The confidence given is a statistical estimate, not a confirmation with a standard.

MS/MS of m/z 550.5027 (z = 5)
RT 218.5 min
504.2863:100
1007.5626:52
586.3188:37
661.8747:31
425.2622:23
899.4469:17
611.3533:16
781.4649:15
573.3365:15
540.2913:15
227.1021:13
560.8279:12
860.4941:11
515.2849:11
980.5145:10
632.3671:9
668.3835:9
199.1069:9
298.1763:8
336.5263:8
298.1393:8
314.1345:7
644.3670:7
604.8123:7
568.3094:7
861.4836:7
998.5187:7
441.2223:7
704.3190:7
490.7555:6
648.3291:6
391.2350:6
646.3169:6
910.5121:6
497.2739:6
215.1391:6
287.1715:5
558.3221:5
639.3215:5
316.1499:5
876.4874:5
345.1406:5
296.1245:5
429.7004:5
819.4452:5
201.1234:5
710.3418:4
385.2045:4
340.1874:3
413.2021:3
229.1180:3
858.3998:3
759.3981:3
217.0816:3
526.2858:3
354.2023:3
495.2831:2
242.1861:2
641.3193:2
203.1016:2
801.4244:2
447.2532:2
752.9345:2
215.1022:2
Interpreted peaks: y3 425.26; y4 540.29; y5 668.38; y6 781.46; y6^2 391.24; y7 910.51; y8 1007.56; y8^2 504.29; y8^3 336.53; y9^2 560.83; y10^2 611.35; y11^2 661.87; y14^2 819.45; b2 242.19; b5 515.28; b6 586.32; b9 899.45; b10 998.52; y8-H2O^2 495.28; y13-H2O^2 752.93; b3-NH3 354.20; b5-H2O 497.27; b6-H2O 568.31; b9-H2O^2 441.22; b10-H2O 980.51; b10-H2O^2 490.76; b12-H2O^2 604.81; b13-H2O^2 648.33; a6 558.32; int PT 199.11; int SL 201.12; int TT 203.10; int DV 215.10; int LT 215.14; int TD 217.08; int PE 227.10; int LD 229.12; int PTD-H2O 296.12; int TDV-H2O 298.14; int PTD 314.13; int TDV 316.15; int IPE 340.19; int EGSA 345.14; int PTDV 413.20; int PTDVL 526.29
Peptide: KLEGSAPTDVLDSLTTIPELKDHLR, firm, 99%
Chemical formula: C120H202N32O41
Explained intensity: 82%
Backbone bonds with an ion: 15 of 24
Protein match: Fermitin family homolog 3 (FERMT3, Q86UX7)
Taxon: Homo sapiens
Residues whose order the peaks leave open: K1-L2, E3-S5, P7-D9, D12-L14, H23-R25

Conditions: The origin of the sample is Homo sapiens. Sample details: material: peripheral blood mononuclear cell nuclear extract; treatment: none (nuclear proteome); extract: nuclear extract, FASP digest; method: label-free, UPS2 spike-in. Fragmentation method: HCD.